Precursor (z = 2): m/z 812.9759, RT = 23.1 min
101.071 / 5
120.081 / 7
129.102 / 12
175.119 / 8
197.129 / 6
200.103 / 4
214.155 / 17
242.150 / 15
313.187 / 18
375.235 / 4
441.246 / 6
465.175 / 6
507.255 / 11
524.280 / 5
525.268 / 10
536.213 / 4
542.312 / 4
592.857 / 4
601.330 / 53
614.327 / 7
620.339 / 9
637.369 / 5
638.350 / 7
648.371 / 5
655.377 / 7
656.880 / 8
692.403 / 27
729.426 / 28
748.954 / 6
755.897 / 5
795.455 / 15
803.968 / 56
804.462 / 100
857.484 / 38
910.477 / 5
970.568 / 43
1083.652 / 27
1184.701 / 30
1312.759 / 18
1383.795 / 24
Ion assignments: 175.119 (y1), 375.235 (y3), 601.330 (y5), 729.426 (y6), 857.484 (y7), 970.568 (y8), 1083.652 (y9), 1184.701 (y10), 592.857 (y10^2), 1312.759 (y11), 656.880 (y11^2), 1383.795 (y12), 692.403 (y12^2), 242.150 (b2), 313.187 (b3), 441.246 (b4), 655.377 (b6), 648.371 (y11-17^2), 524.280 (b5-18), 525.268 (b5-17), 637.369 (b6-18), 638.350 (b6-17), 101.071 (a1), 214.155 (a2), 803.968 (precursor-18^2), 804.462 (precursor-17^2), 200.103 (internal AQ)
Best match: QLAQTLLQKPETVR
Reliability: near certain
Theoretical neutral mass: 1623.9308 Da
Precursor error: +4.0 ppm
Intensity explained: 85%
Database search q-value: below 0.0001
Species: Akkermansia muciniphila
Neutral mass: 1623.937 Da
Order not fixed by the main ion series: Q1-L2, P10-E11, T12-V13

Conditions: The sample was obtained from Akkermansia muciniphila ATCC BAA-835. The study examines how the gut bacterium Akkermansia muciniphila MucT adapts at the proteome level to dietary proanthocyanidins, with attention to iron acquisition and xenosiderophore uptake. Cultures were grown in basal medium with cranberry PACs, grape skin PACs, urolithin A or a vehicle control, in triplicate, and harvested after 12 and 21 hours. The sample: strain: MucT (ATCC BAA-835); material: cells; medium: basal medium; treatment: vehicle control; time: 12 h. Peptides were generated by digestion with trypsin. The measurements used Orbitrap Exploris 480 as the mass spectrometer and HCD for fragmentation.